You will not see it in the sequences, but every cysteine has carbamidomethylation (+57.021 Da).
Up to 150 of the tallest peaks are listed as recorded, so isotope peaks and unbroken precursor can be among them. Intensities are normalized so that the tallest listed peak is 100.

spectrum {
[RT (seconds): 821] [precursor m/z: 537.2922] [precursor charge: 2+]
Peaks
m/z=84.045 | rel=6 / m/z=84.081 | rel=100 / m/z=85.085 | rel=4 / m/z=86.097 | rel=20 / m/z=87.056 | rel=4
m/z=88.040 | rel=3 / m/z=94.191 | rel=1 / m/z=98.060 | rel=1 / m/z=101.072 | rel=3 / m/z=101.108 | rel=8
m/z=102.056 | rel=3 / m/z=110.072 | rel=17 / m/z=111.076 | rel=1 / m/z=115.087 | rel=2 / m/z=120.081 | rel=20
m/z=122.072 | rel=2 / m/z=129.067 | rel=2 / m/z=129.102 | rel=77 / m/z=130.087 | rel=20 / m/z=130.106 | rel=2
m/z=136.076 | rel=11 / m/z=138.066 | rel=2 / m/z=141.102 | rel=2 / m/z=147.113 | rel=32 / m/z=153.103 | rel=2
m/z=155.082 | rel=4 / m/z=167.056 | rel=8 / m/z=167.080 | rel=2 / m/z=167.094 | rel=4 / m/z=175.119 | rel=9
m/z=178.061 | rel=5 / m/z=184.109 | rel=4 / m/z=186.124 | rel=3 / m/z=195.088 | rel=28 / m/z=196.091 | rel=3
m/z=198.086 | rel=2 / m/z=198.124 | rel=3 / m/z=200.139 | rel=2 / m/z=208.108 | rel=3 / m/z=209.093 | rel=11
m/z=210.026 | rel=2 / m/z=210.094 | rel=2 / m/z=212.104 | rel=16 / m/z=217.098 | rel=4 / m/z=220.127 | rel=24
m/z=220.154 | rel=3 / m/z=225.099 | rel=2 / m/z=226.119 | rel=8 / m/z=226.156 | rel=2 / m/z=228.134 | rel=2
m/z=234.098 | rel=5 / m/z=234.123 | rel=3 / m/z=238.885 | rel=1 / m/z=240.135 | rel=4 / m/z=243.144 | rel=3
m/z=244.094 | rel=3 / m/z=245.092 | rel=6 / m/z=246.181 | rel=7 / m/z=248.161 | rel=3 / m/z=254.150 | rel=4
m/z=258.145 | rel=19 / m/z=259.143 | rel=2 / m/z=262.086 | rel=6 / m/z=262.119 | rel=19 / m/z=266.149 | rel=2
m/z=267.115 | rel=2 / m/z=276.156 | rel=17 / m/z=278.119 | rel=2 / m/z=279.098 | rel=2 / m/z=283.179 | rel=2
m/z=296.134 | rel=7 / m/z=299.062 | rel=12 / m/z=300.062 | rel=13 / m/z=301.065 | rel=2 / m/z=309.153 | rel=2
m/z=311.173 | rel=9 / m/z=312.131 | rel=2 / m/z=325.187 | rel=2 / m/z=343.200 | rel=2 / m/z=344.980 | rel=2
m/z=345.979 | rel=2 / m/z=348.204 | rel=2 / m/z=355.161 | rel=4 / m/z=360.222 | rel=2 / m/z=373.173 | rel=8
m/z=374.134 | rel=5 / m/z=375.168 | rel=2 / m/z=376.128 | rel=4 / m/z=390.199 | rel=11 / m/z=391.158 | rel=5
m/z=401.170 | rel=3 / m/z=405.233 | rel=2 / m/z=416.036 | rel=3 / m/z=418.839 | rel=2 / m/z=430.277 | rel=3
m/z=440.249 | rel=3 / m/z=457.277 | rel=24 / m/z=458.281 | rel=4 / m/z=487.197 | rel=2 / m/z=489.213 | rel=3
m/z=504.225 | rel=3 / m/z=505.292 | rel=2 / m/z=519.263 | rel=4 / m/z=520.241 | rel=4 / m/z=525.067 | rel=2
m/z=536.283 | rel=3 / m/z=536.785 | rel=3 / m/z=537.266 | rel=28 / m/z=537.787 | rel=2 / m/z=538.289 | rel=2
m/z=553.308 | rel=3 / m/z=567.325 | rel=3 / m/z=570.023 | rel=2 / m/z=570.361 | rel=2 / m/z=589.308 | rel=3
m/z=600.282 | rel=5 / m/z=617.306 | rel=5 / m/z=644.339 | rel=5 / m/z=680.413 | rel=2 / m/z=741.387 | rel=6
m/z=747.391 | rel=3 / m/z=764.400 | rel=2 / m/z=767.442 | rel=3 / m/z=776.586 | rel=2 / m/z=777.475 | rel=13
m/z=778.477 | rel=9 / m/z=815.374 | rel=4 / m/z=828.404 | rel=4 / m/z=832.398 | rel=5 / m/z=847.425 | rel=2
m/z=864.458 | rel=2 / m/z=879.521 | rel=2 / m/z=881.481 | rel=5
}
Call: KNM[Oxidation]NLPNVK (0.99)
Chemical formula: C45H80N14O14S
Theoretical neutral mass: 1072.5699 Da
Precursor error: -0.1 ppm
Intensity explained: 39%
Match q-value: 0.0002
Species: Plasmodium falciparum
Measured neutral mass: 1072.570 Da
Fragment assignments: 84.081 imm K-NH3; 85.085 imm K-NH3 M+1; 86.097 imm L/I; 87.056 imm N; 101.108 a1; 129.102 y1-H2O; 130.087 y1-NH3; 130.106 y1-H2O M+1; 147.113 y1; 226.119 b2-NH3; 243.144 b2; 246.181 y2; 343.200 y3-NH3; 360.222 y3; 440.249 y4-NH3; 457.277 y4; 458.281 y4 M+1; 487.197 b4-NH3; 504.225 b4; 505.292 prec-CH4SO++; 553.308 b5-CH4SO; 570.361 y5; 600.282 b5-NH3; 617.306 b5; 764.400 b7-CH4SO; 767.442 y7-CH4SO; 828.404 b7; 881.481 y8-CH4SO

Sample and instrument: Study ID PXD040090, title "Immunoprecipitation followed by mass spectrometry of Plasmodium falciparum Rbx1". The biological source of the sample is Plasmodium falciparum 3D7. Sample conditions: genotype: episomal PfRbx1-myc expression; treatment: Myc-Trap immunoprecipitation; extract: anti-Myc immunoprecipitate eluate. Cleavage enzyme: trypsin. The instrument was Q Exactive HF, and the fragmentation method was HCD.